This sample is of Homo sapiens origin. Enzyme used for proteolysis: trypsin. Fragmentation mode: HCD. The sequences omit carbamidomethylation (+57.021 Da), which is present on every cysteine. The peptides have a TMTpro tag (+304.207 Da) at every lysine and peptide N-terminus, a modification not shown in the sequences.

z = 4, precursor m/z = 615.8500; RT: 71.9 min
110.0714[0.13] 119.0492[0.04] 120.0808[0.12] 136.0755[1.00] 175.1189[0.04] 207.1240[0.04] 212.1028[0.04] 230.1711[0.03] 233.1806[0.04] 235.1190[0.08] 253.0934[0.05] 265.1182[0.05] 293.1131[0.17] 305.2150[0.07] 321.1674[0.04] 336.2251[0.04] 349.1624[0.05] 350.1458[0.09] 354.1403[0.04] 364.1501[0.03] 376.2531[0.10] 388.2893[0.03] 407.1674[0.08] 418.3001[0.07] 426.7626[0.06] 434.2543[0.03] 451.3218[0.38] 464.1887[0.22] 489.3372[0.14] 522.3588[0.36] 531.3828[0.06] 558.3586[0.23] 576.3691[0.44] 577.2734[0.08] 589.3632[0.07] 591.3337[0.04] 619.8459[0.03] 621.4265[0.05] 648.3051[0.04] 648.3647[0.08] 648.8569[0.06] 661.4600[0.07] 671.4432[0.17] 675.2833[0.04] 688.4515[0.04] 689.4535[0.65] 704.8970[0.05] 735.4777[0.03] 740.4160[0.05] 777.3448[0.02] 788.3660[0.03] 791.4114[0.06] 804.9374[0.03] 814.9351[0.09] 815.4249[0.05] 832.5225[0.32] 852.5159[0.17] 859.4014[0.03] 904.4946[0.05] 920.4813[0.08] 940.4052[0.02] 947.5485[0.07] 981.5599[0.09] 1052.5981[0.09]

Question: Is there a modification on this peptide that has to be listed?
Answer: No.

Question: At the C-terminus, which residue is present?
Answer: K, lysine.

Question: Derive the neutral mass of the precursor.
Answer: From (m/z − 1.00728) × 4 we get 2459.371 Da.

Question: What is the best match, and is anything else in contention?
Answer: ALSIYEALGGPHDPNVAK - confident, 99%

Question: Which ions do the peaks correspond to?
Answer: 110.0714 [imm H], 136.0755 [imm Y], 207.1240 [PH-CO internal], 212.1028 [PN internal], 235.1190 [PH internal], 253.0934 [HD internal], 265.1182 [YE-CO internal], 293.1131 [YE internal], 305.2150 [cleaved tag], 349.1624 [GGPH internal], 350.1458 [PHD internal], 364.1501 [YEA internal], 376.2531 [b1], 407.1674 [GPHD internal], 451.3218 [y1], 464.1887 [HDPN internal], 489.3372 [b2], 522.3588 [y2], 558.3586 [b3-H2O], 576.3691 [b3], 591.3337 [y8²⁺], 619.8459 [y9²⁺], 621.4265 [y3], 661.4600 [a4], 671.4432 [b4-H2O], 689.4535 [b4], 704.8970 [y11²⁺], 740.4160 [y12²⁺], 804.9374 [y13²⁺], 814.9351 [b13²⁺], 832.5225 [y5], 852.5159 [b5], 920.4813 [b15²⁺], 947.5485 [y6], 981.5599 [b6], 1052.5981 [b7]